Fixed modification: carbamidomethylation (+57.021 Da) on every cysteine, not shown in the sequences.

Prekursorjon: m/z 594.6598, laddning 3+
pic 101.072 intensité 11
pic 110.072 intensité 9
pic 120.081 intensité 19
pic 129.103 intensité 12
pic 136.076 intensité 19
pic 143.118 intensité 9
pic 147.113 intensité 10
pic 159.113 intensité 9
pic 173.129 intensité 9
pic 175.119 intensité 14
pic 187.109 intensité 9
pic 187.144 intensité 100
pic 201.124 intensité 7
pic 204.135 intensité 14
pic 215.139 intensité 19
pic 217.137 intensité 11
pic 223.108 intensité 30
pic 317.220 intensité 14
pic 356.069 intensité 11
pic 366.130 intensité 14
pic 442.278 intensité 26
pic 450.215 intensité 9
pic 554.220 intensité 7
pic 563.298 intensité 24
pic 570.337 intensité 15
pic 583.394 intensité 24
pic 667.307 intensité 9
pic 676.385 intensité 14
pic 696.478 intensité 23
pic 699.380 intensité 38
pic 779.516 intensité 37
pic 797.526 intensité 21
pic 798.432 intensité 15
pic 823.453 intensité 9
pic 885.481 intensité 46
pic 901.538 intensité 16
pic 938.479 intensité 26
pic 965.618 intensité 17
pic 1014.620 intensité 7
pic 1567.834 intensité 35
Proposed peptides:
1. TLDEATHIN[Deamidated]GSLLVLGK - highly likely
Elemental formula: C78H132N20O27
Calculated monoisotopic mass: 1780.9571 Da
Mass error: +0.3 ppm
Bonds covered: 6 of 16
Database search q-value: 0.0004
Protein: Kinesin-like protein (Tb06.28P18.680, Q585N4)
Protein positions: 279-295
Protein's organism: Trypanosoma brucei
Residues whose order the peaks leave open: T1-L2, D3-H7, N9-V14
Marked peaks: imm H (110.072); y1-H2O (129.103); y1 (147.113); y3^2 (159.113); y2-NH3 (187.109); a2 (187.144); y2 (204.135); b2 (215.139); y3 (317.220); y9 (901.538); y10 (1014.620); y15 (1567.834)

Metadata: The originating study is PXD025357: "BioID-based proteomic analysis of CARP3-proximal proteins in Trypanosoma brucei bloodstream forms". Source species: Trypanosoma brucei. The sample: material: cells; time: bloodstream form. For digestion, trypsin was used. These spectra were measured on Q Exactive. Note that fragments of known charge are reported as if singly charged.